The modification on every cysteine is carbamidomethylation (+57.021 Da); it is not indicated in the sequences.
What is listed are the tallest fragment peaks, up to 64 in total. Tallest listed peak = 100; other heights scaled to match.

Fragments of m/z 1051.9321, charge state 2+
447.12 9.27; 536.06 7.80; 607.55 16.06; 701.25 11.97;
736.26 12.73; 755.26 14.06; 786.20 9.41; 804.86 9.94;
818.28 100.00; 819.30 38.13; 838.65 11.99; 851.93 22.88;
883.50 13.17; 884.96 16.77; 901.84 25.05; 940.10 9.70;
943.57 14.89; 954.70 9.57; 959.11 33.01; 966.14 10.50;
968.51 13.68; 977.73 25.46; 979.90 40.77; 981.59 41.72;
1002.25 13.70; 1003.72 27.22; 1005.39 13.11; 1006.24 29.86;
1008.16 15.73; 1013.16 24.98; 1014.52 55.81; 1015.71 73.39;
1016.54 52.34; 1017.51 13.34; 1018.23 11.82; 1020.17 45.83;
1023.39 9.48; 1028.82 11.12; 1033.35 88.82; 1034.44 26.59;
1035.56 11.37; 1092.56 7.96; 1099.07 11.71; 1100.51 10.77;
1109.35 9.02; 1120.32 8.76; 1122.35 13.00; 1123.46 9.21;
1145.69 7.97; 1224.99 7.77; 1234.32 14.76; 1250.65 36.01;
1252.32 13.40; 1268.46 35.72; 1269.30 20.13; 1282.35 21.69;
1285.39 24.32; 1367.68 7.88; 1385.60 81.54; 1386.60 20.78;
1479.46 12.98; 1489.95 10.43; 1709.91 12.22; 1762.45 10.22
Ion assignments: {"818.28": "y8", "981.59": "y9", "1385.60": "y13", "1023.39": "y19++", "1122.35": "b11", "1285.39": "b12", "1367.68": "y13-H2O", "1014.52": "y19-H2O++", "701.25": "b7-NH3", "1268.46": "b12-NH3", "1479.46": "b15-NH3", "959.11": "b10 or y18++", "819.30": "y8 isotope", "1123.46": "b11 isotope", "1269.30": "b12-NH3 isotope", "1386.60": "y13 isotope"}
Putative peptide: GQNGNSCPSGYYPGGPDM[Oxidation]TK [0.90]
Modifications: oxidation on M18
Molecular formula: C86H127N25O33S2
Intensity explained: 36%
Bonds covered: 4 of 19
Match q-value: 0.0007
Measured neutral mass: 2101.850 Da
Order not fixed by the main ion series: Q2-C7, P8-Y11, P13-K20

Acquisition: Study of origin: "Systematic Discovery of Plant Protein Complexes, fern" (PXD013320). The specimen is from Ceratopteris richardii. The sample: run type: fraction series; material: frond extract; extract: native extract, size exclusion chromatography. Cleavage enzyme: trypsin. The mass spectrometer was Orbitrap Fusion. MS2 resolution: low (0.5 m/z tolerance).